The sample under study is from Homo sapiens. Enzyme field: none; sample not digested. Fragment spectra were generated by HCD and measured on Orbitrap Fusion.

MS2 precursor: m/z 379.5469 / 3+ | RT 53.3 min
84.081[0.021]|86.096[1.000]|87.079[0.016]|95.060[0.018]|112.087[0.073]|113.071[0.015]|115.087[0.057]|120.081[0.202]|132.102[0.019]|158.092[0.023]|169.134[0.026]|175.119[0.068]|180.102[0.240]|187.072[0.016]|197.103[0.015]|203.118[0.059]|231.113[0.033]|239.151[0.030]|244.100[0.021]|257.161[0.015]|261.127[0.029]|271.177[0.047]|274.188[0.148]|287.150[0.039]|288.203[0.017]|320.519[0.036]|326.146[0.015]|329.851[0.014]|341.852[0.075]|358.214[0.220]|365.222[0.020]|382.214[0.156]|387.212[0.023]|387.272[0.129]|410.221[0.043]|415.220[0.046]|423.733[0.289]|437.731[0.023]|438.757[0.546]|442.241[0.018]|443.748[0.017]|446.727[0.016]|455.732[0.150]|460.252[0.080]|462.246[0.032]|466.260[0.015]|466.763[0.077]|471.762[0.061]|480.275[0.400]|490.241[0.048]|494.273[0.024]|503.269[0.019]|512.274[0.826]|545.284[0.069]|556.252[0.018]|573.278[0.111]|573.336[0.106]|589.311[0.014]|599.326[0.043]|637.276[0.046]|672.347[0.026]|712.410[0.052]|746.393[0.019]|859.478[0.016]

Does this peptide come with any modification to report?
Modified: yes (oxidation on M2).

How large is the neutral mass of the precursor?
Multiplying (m/z − 1.00728) by 3 gives a neutral mass of 1135.619 Da.

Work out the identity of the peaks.
86.096 [imm. L/I] | 112.087 [imm. R-NH3] | 120.081 [imm. F] | 132.102 [y1] | 187.072 [internal-GE] | 261.127 [b2] | 271.177 [y2-NH3] | 288.203 [y2] | 341.852 [y8+++] | 358.214 [precursor-CH4SO+++] | 365.222 [y6++] | 387.272 [y3] | 438.757 [y7++] | 442.241 [internal-RGEV] | 480.275 [y8-CH4SO++] | 490.241 [internal-FRGE] | 503.269 [b8++] | 512.274 [y8++] | 573.336 [y5] | 712.410 [y6-NH3] | 859.478 [y7-NH3]

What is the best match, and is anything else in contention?
IM(ox)FRGEVRL 99%